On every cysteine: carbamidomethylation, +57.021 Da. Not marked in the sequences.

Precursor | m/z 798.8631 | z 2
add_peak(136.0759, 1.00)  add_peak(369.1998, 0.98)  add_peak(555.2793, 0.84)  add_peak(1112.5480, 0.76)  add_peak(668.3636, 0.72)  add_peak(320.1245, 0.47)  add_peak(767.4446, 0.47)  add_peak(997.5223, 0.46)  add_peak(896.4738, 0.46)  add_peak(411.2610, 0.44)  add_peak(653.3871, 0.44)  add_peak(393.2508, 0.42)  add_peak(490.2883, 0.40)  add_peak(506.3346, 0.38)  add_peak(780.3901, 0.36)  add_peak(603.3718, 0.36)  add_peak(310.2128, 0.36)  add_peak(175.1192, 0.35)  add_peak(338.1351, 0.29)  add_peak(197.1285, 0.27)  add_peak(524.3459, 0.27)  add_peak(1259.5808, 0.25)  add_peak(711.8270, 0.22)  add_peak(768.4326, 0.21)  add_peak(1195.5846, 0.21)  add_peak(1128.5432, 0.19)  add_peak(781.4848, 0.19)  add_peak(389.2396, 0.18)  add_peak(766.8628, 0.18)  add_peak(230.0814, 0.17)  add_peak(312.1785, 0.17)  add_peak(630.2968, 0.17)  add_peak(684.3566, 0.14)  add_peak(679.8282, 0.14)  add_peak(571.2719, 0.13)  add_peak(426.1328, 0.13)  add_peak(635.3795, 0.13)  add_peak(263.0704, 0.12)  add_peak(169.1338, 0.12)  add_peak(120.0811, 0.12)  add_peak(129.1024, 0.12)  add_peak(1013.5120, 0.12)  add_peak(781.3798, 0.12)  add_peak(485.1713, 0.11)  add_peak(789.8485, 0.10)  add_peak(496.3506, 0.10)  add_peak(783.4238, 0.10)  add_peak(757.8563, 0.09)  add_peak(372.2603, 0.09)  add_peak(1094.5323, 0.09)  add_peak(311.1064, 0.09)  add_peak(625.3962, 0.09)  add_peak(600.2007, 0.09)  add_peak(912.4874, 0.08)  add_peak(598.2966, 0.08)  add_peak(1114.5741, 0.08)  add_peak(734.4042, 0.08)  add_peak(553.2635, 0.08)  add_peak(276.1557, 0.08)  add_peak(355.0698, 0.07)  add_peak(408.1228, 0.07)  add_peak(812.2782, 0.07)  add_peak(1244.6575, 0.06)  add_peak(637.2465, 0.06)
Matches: {"SSYM(+15.99)DTEVLWGHR": "99%"}
Precursor error: +4.9 ppm | Explained intensity: 55% | Bond coverage: 10 of 12 | Protein: G protein-activated inward rectifier potassium channel 4 (KCNJ5, P48544) | Residues: 320-332 | Taxon: Homo sapiens | Neutral mass: 1595.712 Da | Order not shown by the fragments: E7-V8
Peak assignments:
Y immonium 136.0759
y1 175.1192
internal M(+15.99)D 263.0704
internal YM(+15.99) 311.1064
y2 312.1785
b3-H2O 320.1245
b3 338.1351
y3 369.1998
internal YM(+15.99)D 426.1328
b4 485.1713
y4 555.2793
y10-CH4SO(2+) 598.2966
b5 600.2007
y10(2+) 630.2968
b6-CH4SO 637.2465
y5 668.3636
y11-CH4SO(2+) 679.8282
y11(2+) 711.8270
precursor-CH4SO(2+) 766.8628
precursor-H2O(2+) 789.8485
b7-H2O 812.2782
y7 896.4738
y8 997.5223
y9-H2O 1094.5323
y9 1112.5480
y10-CH4SO 1195.5846
y10 1259.5808

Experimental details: Sample source (organism): Homo sapiens. Digestion protease: trypsin. MS2 fragmentation method: HCD.